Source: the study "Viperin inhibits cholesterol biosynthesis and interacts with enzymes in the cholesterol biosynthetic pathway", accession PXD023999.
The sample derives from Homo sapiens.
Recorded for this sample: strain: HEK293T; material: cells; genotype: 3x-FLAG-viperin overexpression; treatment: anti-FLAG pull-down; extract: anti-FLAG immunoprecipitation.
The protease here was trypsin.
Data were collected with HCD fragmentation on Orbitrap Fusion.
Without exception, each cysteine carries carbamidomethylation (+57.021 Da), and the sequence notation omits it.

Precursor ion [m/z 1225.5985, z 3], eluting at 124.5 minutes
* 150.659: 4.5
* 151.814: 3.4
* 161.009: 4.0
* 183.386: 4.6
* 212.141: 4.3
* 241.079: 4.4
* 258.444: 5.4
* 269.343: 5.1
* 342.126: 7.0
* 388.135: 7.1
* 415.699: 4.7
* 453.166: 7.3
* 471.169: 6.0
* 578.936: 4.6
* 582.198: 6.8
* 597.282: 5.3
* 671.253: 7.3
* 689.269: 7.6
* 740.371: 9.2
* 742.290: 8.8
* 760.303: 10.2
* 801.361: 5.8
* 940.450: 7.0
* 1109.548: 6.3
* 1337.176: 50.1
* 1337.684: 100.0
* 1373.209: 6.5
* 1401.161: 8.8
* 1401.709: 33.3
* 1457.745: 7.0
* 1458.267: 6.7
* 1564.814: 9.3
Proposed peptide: no confident match